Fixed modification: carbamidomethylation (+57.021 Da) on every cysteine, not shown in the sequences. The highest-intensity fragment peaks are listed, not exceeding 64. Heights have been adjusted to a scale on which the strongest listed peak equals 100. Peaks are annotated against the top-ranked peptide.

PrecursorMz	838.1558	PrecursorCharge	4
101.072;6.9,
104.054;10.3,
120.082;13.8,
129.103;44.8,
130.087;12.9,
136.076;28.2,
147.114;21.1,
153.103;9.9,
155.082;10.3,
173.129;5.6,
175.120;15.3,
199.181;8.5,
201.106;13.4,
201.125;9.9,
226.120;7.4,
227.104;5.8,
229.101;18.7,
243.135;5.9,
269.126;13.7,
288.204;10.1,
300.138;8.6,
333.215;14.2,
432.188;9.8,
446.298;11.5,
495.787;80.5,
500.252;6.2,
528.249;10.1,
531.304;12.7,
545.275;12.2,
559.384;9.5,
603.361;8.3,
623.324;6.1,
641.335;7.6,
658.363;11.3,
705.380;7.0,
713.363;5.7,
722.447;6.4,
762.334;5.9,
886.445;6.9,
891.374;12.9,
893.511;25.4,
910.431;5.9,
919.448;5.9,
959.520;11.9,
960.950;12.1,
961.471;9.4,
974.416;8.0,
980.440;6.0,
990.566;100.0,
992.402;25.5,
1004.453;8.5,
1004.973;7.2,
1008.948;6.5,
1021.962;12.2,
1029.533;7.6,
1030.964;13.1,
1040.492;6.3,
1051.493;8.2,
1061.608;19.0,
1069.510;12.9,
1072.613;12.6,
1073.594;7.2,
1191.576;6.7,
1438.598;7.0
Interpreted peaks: 147.114 = y1, 333.215 = y3, 446.298 = y4, 559.384 = y5, 722.447 = y6, 893.511 = y8, 990.566 = y9, 495.787 = y9²⁺, 1061.608 = y10, 531.304 = y10²⁺, 762.334 = b6, 891.374 = b7, 1438.598 = b12, 980.440 = b16²⁺, 1030.964 = b17²⁺, 129.103 = y1-H2O, 130.087 = y1-NH3, 1029.533 = y18-NH3²⁺, 974.416 = b8-H2O, 1021.962 = b17-H2O²⁺, 155.082 = int. PG, 173.129 = int. IS-CO, 201.106 = int. PM-CO, 201.125 = int. IS, 226.120 = int. APG, 227.104 = int. PE, 229.101 = int. PM, 269.126 = int. PGN, 300.138 = int. PMA, 432.188 = int. PGNY, 545.275 = int. PGNYL, 658.363 = int. PGNYLI, 101.072 = Imm-Q, 104.054 = Imm-M, 136.076 = Imm-Y
Potential peptides:
  VKMDCQETPEGYKVMYTPMAPGNYLISVK: secure
Modified residues: only the fixed ones; Elemental formula: C148H233N35O45S4; Monoisotopic mass: 3348.5903 Da; Matched intensity: 69%; Backbone bonds with an ion: 13 of 28; Protein match: Filamin-B (FLNB, O75369); Position in protein: 2427-2455; Organism: Homo sapiens; Order not fixed by the main ion series: V1-Q6, T8-Y12, K13-Y16, P18-M19, G22-N23, S27-V28

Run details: The biological material was derived from Homo sapiens. Sample details: material: cell line; strain: IOSE397. Enzyme used for proteolysis: trypsin. MS/MS fragmentation: HCD.